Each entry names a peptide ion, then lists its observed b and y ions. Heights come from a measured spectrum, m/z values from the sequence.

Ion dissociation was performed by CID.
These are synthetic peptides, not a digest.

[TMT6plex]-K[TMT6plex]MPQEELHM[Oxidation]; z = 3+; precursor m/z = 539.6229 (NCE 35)
166.053 = 5 "y_1"
294.218 = 3 "b_1²⁺"
303.112 = 6 "y_2"
359.738 = 4 "b_2²⁺"
416.196 = 9 "y_3"
450.200 = 1 "y_7²⁺"
472.294 = 7 "b_4²⁺"
515.720 = 3 "y_8²⁺"
587.428 = 9 "b_1"
601.336 = 100 "b_6²⁺"
657.878 = 76 "b_7²⁺"
718.469 = 3 "b_2"
726.408 = 41 "b_8²⁺"
815.521 = 3 "b_3"
899.393 = 1 "y_7"
1314.749 = 1 "b_7"

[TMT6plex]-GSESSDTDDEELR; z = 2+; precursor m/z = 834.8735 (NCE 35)
288.203 = 32 "y_2"
374.224 = 6 "b_2"
417.246 = 12 "y_3"
503.266 = 23 "b_3"
546.288 = 61 "y_4"
590.298 = 6 "b_4"
661.315 = 69 "y_5"
677.330 = 6 "b_5"
691.781 = 2 "y_12²⁺"
776.342 = 5 "y_6"
792.357 = 100 "b_6"
877.390 = 55 "y_7"
893.405 = 6 "b_7"
992.417 = 5 "y_8"
1008.432 = 69 "b_8"
1079.449 = 5 "y_9"
1123.459 = 74 "b_9"
1166.481 = 10 "y_10"
1252.501 = 11 "b_10"
1295.523 = 3 "y_11"
1381.544 = 31 "b_11"
1382.555 = 20 "y_12"
1494.628 = 9 "b_12"

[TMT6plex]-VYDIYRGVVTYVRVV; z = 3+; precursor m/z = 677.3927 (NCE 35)
329.239 = 4 "b_1"
373.256 = 2 "y_3"
418.255 = 1 "y_7²⁺"
467.790 = 2 "y_8²⁺"
472.324 = 2 "y_4"
492.302 = 4 "b_2"
496.300 = 2 "y_9²⁺"
520.292 = 11 "b_6²⁺"
548.803 = 6 "b_7²⁺"
574.351 = 6 "y_10²⁺"
598.337 = 6 "b_8²⁺"
607.329 = 54 "b_3"
635.388 = 7 "y_5"
647.871 = 12 "b_9²⁺"
655.883 = 37 "y_11²⁺"
698.395 = 7 "b_10²⁺"
712.425 = 100 "y_12²⁺"
720.413 = 6 "b_4"
736.435 = 7 "y_6"
769.938 = 4 "y_13²⁺"
779.927 = 14 "b_11²⁺"
829.461 = 9 "b_12²⁺"
835.504 = 9 "y_7"
851.470 = 10 "y_14²⁺"
883.476 = 8 "b_5"
907.512 = 5 "b_13²⁺"
934.572 = 2 "y_8"
957.046 = 2 "b_14²⁺"
991.594 = 9 "y_9"
1096.599 = 1 "b_7"
1195.667 = 3 "b_8"

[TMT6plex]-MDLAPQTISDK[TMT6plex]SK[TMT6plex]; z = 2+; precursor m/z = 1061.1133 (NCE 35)
361.211 = 6 "b_1"
376.276 = 10 "y_1"
463.308 = 6 "y_2"
476.238 = 71 "b_2"
568.358 = 2 "y_6²⁺"
589.322 = 38 "b_3"
618.882 = 2 "y_7²⁺"
660.359 = 89 "b_4"
731.438 = 51 "y_9²⁺"
757.412 = 5 "b_5"
766.956 = 7 "y_10²⁺"
820.566 = 88 "y_3"
823.498 = 27 "y_11²⁺"
829.963 = 6 "b_11²⁺"
873.479 = 8 "b_12²⁺"
881.012 = 7 "y_12²⁺"
885.470 = 8 "b_6"
935.593 = 12 "y_4"
986.518 = 10 "b_7"
1022.625 = 31 "y_5"
1099.602 = 8 "b_8"
1135.709 = 9 "y_6"
1186.634 = 4 "b_9"
1236.756 = 15 "y_7"
1301.661 = 51 "b_10"
1461.868 = 100 "y_9"
1532.905 = 11 "y_10"
1645.989 = 26 "y_11"
1745.951 = 1 "b_12"
1761.016 = 4 "y_12"

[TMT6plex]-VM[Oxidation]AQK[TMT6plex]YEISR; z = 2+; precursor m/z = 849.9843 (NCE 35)
262.151 = 17 "y_2"
329.239 = 33 "b_1"
375.235 = 100 "y_3"
476.274 = 29 "b_2"
504.278 = 35 "y_4"
547.311 = 11 "b_3"
598.349 = 15 "b_6²⁺"
612.351 = 45 "y_8²⁺"
662.870 = 41 "b_7²⁺"
667.341 = 52 "y_5"
675.370 = 20 "b_4"
685.869 = 62 "y_9²⁺"
719.412 = 17 "b_8²⁺"
762.928 = 83 "b_9²⁺"
1024.599 = 35 "y_6"
1032.628 = 30 "b_5"
1152.657 = 38 "y_7"
1195.691 = 36 "b_6"
1223.695 = 42 "y_8"
1324.734 = 86 "b_7"
1370.730 = 42 "y_9"
1437.818 = 26 "b_8"
1524.850 = 58 "b_9"

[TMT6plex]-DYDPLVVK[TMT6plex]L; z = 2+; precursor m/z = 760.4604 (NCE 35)
345.197 = 6 "b_1"
489.360 = 9 "y_2"
508.260 = 4 "b_2"
588.428 = 12 "y_3"
623.287 = 100 "b_3"
687.497 = 5 "y_4"
694.913 = 16 "b_8²⁺"
800.581 = 1 "y_5"
833.424 = 4 "b_5"
897.633 = 90 "y_6"
932.493 = 8 "b_6"
1012.660 = 5 "y_7"
1031.561 = 6 "b_7"
1175.724 = 4 "y_8"

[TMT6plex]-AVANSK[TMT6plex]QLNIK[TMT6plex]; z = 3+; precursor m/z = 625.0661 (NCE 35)
301.207 = 11 "b_1"
302.205 = 2 "y_3²⁺"
358.747 = 2 "y_4²⁺"
376.276 = 27 "y_1"
400.276 = 13 "b_2"
471.313 = 8 "b_3"
489.360 = 13 "y_2"
515.326 = 23 "b_6²⁺"
579.356 = 39 "b_7²⁺"
585.356 = 7 "b_4"
601.405 = 10 "y_6²⁺"
603.403 = 100 "y_3"
635.898 = 11 "b_8²⁺"
644.921 = 17 "y_7²⁺"
672.388 = 4 "b_5"
692.919 = 41 "b_9²⁺"
701.943 = 10 "y_8²⁺"
716.487 = 12 "y_4"
737.461 = 33 "y_9²⁺"
749.461 = 30 "b_10²⁺"
786.995 = 41 "y_10²⁺"
844.545 = 10 "y_5"
1029.646 = 1 "b_6"
1288.835 = 1 "y_7"

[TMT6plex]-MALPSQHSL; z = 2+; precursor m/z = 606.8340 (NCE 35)
242.629 = 1 "y_4²⁺"
356.193 = 13 "y_3"
361.211 = 2 "b_1"
426.732 = 2 "y_8²⁺"
432.248 = 6 "b_2"
484.251 = 13 "y_4"
497.771 = 71 "b_7²⁺"
541.287 = 100 "b_8²⁺"
545.332 = 29 "b_3"
571.283 = 3 "y_5"
642.385 = 1 "b_4"
668.336 = 16 "y_6"
729.417 = 7 "b_5"
781.420 = 2 "y_7"
852.457 = 3 "y_8"
857.475 = 58 "b_6"
994.534 = 2 "b_7"